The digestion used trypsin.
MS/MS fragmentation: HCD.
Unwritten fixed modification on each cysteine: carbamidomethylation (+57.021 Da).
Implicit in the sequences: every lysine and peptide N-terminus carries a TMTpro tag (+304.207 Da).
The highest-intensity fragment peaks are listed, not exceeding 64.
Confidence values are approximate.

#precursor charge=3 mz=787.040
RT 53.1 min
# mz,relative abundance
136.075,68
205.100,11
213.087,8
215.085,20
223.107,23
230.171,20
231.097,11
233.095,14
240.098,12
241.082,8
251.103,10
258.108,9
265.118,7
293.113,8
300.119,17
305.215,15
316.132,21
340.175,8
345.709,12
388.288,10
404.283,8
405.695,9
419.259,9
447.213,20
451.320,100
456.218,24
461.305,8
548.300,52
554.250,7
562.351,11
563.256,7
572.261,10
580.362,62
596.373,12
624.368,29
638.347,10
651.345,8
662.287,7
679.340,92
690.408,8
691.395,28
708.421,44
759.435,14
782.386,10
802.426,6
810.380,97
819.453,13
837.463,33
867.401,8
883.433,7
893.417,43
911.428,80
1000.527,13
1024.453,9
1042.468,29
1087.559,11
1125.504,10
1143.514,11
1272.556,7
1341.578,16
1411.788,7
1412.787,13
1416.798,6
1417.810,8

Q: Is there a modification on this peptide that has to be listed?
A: No modification to report.

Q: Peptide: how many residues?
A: Residues: 14.

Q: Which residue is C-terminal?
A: K (lysine).

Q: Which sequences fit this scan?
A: NEMMTMTESYEQEK
P(correct): 99%

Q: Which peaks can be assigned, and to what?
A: y1+ at 451.320, b4+ at 810.380, b3+ at 679.340, b5+ at 911.428, immonium Y at 136.075, y2+ at 580.362, b2+ at 548.300, y3+ at 708.421, b5-H2O+ at 893.417, y4+ at 837.463, b6+ at 1042.468, y3-NH3+ at 691.395, internal SY-CO at 223.107, internal MT-H2O at 215.085, b9-H2O+ at 1341.578, tag ion at 305.215, internal MT at 233.095, y5+ at 1000.527, y4-H2O+ at 819.453, y3-H2O++ at 345.709, internal EQ-H2O at 240.098, internal TE at 231.097, y6+ at 1087.559, b7+ at 1143.514, internal MT-CO at 205.100, y2-H2O+ at 562.351, a4+ at 782.386, b7-H2O+ at 1125.504, internal SY at 251.103, b6-H2O+ at 1024.453, b1+ at 419.259, internal EQ at 258.108, a3+ at 651.345, y3-H2O+ at 690.408, internal YE at 293.113, internal TE-H2O at 213.087, a5+ at 883.433, b8+ at 1272.556, internal YE-CO at 265.118